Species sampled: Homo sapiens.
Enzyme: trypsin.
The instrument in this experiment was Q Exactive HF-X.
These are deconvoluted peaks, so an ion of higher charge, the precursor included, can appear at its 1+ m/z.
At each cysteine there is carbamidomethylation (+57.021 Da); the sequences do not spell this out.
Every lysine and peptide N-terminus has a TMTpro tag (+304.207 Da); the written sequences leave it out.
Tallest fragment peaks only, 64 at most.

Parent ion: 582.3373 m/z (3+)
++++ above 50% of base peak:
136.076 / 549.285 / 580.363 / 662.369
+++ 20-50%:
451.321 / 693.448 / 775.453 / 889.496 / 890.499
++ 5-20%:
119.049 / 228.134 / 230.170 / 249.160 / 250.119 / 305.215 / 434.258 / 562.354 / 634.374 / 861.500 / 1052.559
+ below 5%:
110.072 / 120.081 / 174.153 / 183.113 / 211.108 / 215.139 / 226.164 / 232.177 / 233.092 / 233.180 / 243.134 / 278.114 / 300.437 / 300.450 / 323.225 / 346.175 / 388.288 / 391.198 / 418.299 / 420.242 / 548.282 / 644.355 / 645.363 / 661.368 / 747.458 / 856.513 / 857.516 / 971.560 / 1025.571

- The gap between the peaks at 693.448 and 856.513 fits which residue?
  The separation is 163.065, consistent with tyrosine (Y) at residue mass 163.063.

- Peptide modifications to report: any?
  None to report.

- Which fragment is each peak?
  y1: 451.321
y1 2+: 226.164
y2: 580.363
y3: 693.448
y4: 856.513
b1: 434.258
b2: 549.285
b3: 662.369
b4: 775.453
b5: 889.496
b6: 1052.559
y2-H2O: 562.354
y4-NH3 2+: 420.242
b3-H2O: 644.355
a3: 634.374
a4: 747.458
a5: 861.500
internal LE-CO: 215.139
internal LN: 228.134
internal LE: 243.134
internal NY-CO: 250.119
internal NY: 278.114
internal LNY: 391.198
Imm-Y: 136.076
tag ion: 305.215

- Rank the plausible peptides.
  EDILNYLEK (0.99)

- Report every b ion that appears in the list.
  b1, b2, b3, b4, b5 and b6.